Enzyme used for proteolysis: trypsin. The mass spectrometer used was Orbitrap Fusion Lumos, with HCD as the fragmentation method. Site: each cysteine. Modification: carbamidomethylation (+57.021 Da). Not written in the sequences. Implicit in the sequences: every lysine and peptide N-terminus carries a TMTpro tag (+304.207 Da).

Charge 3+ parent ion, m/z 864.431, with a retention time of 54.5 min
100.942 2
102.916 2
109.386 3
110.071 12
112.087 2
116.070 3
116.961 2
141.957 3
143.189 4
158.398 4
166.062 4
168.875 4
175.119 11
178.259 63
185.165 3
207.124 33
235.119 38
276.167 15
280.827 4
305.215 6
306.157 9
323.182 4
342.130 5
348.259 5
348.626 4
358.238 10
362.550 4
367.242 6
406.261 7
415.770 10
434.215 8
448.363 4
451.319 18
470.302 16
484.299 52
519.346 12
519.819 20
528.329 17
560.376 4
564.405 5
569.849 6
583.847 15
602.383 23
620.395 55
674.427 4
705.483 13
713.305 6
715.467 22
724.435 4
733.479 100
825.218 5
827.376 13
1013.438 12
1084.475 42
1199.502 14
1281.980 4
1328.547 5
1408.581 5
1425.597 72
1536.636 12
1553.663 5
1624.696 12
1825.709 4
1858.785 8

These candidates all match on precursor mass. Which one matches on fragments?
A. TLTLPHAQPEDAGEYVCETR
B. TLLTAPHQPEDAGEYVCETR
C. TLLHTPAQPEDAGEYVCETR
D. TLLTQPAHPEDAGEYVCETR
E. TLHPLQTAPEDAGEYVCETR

A, TLTLPHAQPEDAGEYVCETR.

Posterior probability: 99%
Fragment matches:
imm(H)	110.071
imm(R-NH3)	112.087
y1	175.119
int. PH-CO	207.124
int. PH	235.119
y2	276.167
tag ion	305.215
int. PHA	306.157
int. PED	342.130
b1	406.261
int. PHAQ	434.215
b6++	484.299
b2	519.346
b7++	519.819
b8++	583.847
b3-H2O	602.383
b3	620.395
a4	705.483
y12++	713.305
b4-H2O	715.467
b4	733.479
y6	827.376
y8	1013.438
y9	1084.475
y10	1199.502
y11	1328.547
y12-NH3	1408.581
y12	1425.597
y13-NH3	1536.636
y13	1553.663
y14	1624.696